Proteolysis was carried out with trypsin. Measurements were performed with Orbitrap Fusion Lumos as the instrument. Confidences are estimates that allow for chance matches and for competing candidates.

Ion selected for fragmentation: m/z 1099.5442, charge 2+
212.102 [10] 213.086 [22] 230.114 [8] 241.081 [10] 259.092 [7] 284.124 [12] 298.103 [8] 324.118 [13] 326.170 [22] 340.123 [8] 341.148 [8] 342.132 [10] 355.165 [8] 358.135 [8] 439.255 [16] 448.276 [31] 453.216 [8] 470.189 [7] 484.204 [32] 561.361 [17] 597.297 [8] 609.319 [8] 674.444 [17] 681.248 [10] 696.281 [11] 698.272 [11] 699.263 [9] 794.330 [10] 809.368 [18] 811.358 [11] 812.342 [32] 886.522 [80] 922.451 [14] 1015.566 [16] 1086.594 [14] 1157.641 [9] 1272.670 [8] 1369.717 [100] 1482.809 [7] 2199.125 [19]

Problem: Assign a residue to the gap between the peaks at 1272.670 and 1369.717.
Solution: The distance between the peaks is 97.047, which fits the residue mass of proline (P), 97.053.

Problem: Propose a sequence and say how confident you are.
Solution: QTEEGGNLPDAAEPDIISTIK, confident, 99%

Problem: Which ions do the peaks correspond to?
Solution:
* 448.276 = y4
* 561.361 = y5
* 674.444 = y6
* 886.522 = y8
* 1015.566 = y9
* 1086.594 = y10
* 1157.641 = y11
* 1272.670 = y12
* 1369.717 = y13
* 1482.809 = y14
* 230.114 = b2
* 212.102 = b2-H2O
* 213.086 = b2-NH3
* 341.148 = b3-H2O
* 342.132 = b3-NH3
* 470.189 = b4-H2O
* 698.272 = b7-H2O
* 699.263 = b7-NH3
* 811.358 = b8-H2O
* 812.342 = b8-NH3
* 241.081 = internal EE-H2O
* 259.092 = internal EE
* 284.124 = internal PDA
* 326.170 = internal LPD
* 358.135 = internal EGGN
* 439.255 = internal PDII
* 484.204 = internal PDAAE

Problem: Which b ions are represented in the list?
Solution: b2.

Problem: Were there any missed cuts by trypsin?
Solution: No missed sites.

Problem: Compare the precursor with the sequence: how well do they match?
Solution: The m/z calculates to 1099.5448, so the error is -0.5 ppm.

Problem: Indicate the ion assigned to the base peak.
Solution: m/z 1369.717: y13, the last 13 residues (PDAAEPDIISTIK), charge 1+.